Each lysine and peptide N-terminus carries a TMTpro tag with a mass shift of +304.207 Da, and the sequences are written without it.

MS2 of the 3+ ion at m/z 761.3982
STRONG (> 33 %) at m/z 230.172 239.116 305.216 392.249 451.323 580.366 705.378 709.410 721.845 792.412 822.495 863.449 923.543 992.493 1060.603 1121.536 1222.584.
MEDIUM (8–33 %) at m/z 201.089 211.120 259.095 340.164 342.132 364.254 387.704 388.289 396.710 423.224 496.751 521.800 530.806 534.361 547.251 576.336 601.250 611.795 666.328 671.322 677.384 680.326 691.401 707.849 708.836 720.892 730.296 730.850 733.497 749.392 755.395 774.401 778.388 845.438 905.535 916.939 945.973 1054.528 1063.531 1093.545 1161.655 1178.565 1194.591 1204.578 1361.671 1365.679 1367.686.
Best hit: SPSESAEETHTLEEK, probability 99%
Mods: only the fixed ones; Molecular formula: C84[13C]14H158N20[15N]4O37; Monoisotopic mass: 2281.1571 Da; Bonds covered: 13 of 14; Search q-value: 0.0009; Taxon: Mus musculus; Observed mass: 2281.173 Da; Residues whose order the peaks leave open: P2-S3
Ions assigned: 451.323 -> y1 +K, 580.366 -> y2 +E, 709.410 -> y3 +E, 822.495 -> y4 +L, 923.543 -> y5 +T, 1060.603 -> y6 +H, 530.806 -> y6++, 1161.655 -> y7 +T, 945.973 -> y14++, 392.249 -> b1 +S, 576.336 -> b3 +PS, 705.378 -> b4 +E, 792.412 -> b5 +S, 863.449 -> b6 +A, 992.493 -> b7 +E, 1121.536 -> b8 +E, 1222.584 -> b9 +T, 680.326 -> b10++ +H, 730.850 -> b11++ +T, 691.401 -> y3-H2O, 905.535 -> y5-H2O, 521.800 -> y6-H2O++, 774.401 -> b5-H2O, 845.438 -> b6-H2O, 1204.578 -> b9-H2O, 671.322 -> b10-H2O++, 721.845 -> b11-H2O++, 778.388 -> b12-H2O++, 364.254 -> a1, 677.384 -> a4, 1093.545 -> a8, 1194.591 -> a9, 755.395 -> parent-H2O+++, 201.089 -> internal AE, 211.120 -> internal TH-CO, 239.116 -> internal TH, 259.095 -> internal EE, 340.164 -> internal THT, 601.250 -> internal PSESAE, 305.216 -> whole tag

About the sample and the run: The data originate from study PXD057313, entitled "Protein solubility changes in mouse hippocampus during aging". Sample origin: Mus musculus. Conditions of this sample: run type: fraction series; material: hippocampus; fraction: 14. The proteins were cleaved with trypsin. Fragmentation was carried out by HCD, with Orbitrap Exploris 480 as the instrument.